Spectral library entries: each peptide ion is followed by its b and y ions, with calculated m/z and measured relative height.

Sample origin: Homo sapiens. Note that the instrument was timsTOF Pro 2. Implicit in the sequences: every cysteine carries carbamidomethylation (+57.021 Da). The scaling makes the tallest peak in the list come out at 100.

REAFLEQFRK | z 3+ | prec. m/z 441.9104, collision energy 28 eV
<pre>
[357.188, 31] = b3
[410.737, 66] = y6^2+
[450.282, 32] = y3
[504.257, 82] = b4
[578.341, 100] = y4
[617.341, 48] = b5
[707.383, 38] = y5
[746.383, 27] = b6
[820.468, 30] = y6
[874.442, 29] = b7
[967.536, 29] = y7
[1021.510, 18] = b8
</pre>

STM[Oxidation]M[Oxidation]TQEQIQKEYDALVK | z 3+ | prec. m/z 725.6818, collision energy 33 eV
<pre>
[336.122, 48] = b3
[483.158, 49] = b4
[732.391, 44] = y12^2+
[796.420, 92] = y13^2+
[837.435, 39] = y7
[846.944, 100] = y14^2+
[873.371, 69] = b14^2+
[920.461, 55] = y15^2+
[965.530, 6] = y8
[993.979, 51] = y16^2+
</pre>

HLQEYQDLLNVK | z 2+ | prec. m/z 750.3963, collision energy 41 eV
<pre>
[246.181, 28] = y2
[251.150, 66] = b2
[360.224, 29] = y3
[379.209, 21] = b3
[473.308, 58] = y4
[508.251, 68] = b4
[586.392, 54] = y5
[671.315, 46] = b5
[701.419, 49] = y6
[799.373, 48] = b6
[829.478, 24] = y7
[914.400, 100] = b7
[992.541, 51] = y8
[1027.484, 63] = b8
[1121.584, 44] = y9
[1140.568, 21] = b9
[1249.642, 52] = y10
[1254.611, 37] = b10
[1353.680, 18] = b11
[1362.726, 24] = y11
</pre>

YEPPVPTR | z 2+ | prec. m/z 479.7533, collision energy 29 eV
<pre>
[373.219, 45] = y3
[472.288, 37] = y4
[569.341, 100] = y5
[666.393, 90] = y6
[683.340, 10] = b6
[795.436, 32] = y7
</pre>

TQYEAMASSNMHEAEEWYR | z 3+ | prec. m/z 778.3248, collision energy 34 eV
<pre>
[393.177, 37] = b3
[522.219, 53] = b4
[593.257, 80] = b5
[653.304, 94] = y4
[805.339, 79] = y13^2+
[853.384, 83] = y6
[906.377, 100] = y15^2+
[970.899, 89] = y16^2+
[1052.430, 89] = y17^2+
</pre>

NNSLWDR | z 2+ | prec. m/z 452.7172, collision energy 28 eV
<pre>
[316.125, 65] = b3
[476.225, 72] = y3
[589.309, 59] = y4
[676.341, 100] = y5
[730.315, 56] = b6
[790.384, 51] = y6
</pre>

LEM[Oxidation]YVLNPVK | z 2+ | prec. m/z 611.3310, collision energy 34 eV
<pre>
[343.234, 72] = y3
[390.169, 36] = b3
[570.361, 24] = y5
[652.301, 63] = b5
[669.429, 44] = y6
[765.385, 25] = b6
[832.493, 100] = y7
[979.528, 47] = y8
[1108.571, 51] = y9
</pre>

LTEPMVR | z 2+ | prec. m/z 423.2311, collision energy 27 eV
<pre>
[274.187, 21] = y2
[405.228, 44] = y3
[502.281, 100] = y4
[631.323, 43] = y5
[732.371, 34] = y6
</pre>

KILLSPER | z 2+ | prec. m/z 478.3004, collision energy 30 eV
<pre>
[488.246, 85] = y4
[601.330, 100] = y5
[652.439, 59] = b6
[714.414, 59] = y6
[827.499, 59] = y7
</pre>